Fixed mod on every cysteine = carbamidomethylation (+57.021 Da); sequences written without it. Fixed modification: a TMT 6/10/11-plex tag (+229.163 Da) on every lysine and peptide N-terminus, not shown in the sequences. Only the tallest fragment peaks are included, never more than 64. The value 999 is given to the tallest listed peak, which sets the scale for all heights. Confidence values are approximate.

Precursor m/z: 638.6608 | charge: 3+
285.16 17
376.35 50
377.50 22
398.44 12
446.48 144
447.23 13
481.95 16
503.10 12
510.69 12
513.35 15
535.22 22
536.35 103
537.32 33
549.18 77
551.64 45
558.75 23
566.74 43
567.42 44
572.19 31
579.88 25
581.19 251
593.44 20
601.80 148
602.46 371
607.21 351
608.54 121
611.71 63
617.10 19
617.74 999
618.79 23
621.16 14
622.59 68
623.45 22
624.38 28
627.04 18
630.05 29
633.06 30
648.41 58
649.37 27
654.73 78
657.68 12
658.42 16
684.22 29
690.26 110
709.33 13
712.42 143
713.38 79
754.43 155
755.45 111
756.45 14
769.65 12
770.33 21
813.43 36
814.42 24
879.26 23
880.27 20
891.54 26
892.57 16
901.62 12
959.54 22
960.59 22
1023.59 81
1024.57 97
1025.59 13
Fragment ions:
ion	m/z
y1	376.35
y2	536.35
y3	607.21
y4	754.43
y5	891.54
y5^2	446.48
y8^2	601.80
b4	712.42
b5	813.43
b7	1023.59
b8^2	581.19
b10^2	690.26
y2 iso1	537.32
b4 iso1	713.38
y5 iso1	892.57
Top hit: M(ox)GYDTPLHFACK
Reliability: 99%
Elemental formula: C80[13C]8H134N18[15N]2O23S2 | Precursor error: +1.3 ppm | Intensity explained: 37% | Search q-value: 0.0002 | From protein: Ankyrin repeat and LEM domain-containing protein 2 (ANKLE2, Q86XL3) | Observed mass: 1912.961 Da | Residues whose order the peaks leave open: M1-D4, P6-L7

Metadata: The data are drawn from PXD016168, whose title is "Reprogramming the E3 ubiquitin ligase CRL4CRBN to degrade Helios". Sample species: Homo sapiens. Enzyme: trypsin. Acquisition details: instrument Orbitrap Fusion Lumos, fragmentation CID. Fragment tolerance: 0.5 m/z.